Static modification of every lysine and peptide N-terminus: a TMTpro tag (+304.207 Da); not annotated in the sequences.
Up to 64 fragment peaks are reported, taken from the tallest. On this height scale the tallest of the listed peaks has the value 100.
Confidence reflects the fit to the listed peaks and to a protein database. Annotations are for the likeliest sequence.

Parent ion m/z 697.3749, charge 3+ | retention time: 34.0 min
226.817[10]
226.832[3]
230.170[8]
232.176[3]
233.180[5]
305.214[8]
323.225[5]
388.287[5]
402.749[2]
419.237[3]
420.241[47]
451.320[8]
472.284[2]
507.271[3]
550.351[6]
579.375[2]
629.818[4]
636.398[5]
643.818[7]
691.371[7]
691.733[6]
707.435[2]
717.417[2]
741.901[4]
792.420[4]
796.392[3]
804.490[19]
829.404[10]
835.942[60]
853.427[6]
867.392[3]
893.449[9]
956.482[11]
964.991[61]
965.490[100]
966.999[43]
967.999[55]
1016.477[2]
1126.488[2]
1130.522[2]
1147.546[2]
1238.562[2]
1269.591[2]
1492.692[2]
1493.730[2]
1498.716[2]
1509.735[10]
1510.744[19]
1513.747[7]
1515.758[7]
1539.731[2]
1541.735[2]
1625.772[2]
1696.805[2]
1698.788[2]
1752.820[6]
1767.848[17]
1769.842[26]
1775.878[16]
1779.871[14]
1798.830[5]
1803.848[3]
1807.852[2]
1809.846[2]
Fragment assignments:
  451.320 y(1)+
  579.375 y(2)+
  636.398 y(3)+
  707.435 y(4)+
  804.490 y(5)+
  402.749 y(5)++
  741.901 y(11)++
  792.420 y(12)++
  835.942 y(13)++
  420.241 b(1)+
  507.271 b(2)+
  796.392 b(5)+
  853.427 b(6)+
  1016.477 b(7)+
  1130.522 b(8)+
  643.818 b(9)++
  472.284 y(6)-NH3++
  1269.591 b(9)-NH3+
  1493.730 b(12)-H2O+
  691.371 p-H2O+++
  305.214 tag ion
Rank 1: N[+0.9840]STSTGYNRPAGQK, probability 99%
PTMs: deamidation on N1
Monoisotopic mass: 2089.1049 Da
Mass error: -1.0 ppm
Explained intensity: 28%
Backbone bonds with an ion: 12 of 13
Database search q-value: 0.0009
Protein match: Putative pilus assembly transmembrane protein (PilQ, Q6MRH2)
Residues: 450-463
Organism: Bdellovibrio bacteriovorus
Precursor neutral mass: 2089.103 Da
Order not fixed by the main ion series: S4-T5

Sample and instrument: Proteins were cut into peptides with trypsin. The instrument used was Orbitrap Fusion Lumos.